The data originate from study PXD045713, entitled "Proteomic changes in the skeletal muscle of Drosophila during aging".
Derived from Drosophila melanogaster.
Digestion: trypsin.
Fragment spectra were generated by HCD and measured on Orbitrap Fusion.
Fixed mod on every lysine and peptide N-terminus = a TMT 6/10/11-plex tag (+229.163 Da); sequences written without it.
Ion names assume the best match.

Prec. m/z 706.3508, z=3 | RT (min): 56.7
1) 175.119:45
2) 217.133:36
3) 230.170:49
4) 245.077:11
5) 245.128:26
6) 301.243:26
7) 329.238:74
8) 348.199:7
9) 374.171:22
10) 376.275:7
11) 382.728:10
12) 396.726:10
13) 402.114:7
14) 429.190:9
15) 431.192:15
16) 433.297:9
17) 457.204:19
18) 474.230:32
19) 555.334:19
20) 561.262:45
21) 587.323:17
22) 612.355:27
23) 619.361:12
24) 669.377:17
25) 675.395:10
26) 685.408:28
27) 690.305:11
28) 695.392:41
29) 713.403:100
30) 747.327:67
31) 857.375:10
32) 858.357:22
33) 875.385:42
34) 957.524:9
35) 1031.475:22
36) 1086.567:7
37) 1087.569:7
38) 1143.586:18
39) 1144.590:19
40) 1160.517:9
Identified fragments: 175.119 = y1; 217.133 = int(PF-CO); 230.170 = cleaved tag; 245.128 = int(PF); 301.243 = a1; 329.238 = b1; 374.171 = y7 2+; 429.190 = y8-H2O 2+; 431.192 = int(PFEG); 457.204 = y4-NH3; 474.230 = y4; 555.334 = b3; 561.262 = y5; 612.355 = b4; 685.408 = a5; 690.305 = y6; 695.392 = b5-H2O; 713.403 = b5; 747.327 = y7; 857.375 = y8-H2O; 858.357 = y8-NH3; 875.385 = y8; 957.524 = b7; 1031.475 = y10; 1086.567 = b8; 1087.569 = b8 M+1; 1143.586 = b9; 1144.590 = b9 M+1; 1160.517 = y11
Proposed peptide: VPEGTPFEGVQGESPSDR
Assignment confidence: 99%
Close rivals: -
Mods: only the fixed ones; Elemental formula: C88[13C]4H142N23[15N]O33; Theoretical neutral mass: 2116.0276 Da; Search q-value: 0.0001; Protein: Glycogen-binding subunit 76A (Gbs-76A, Q9VVY3); Residues: 307-324; Residues whose order the peaks leave open: P2-E3, P6-F7, P15-D17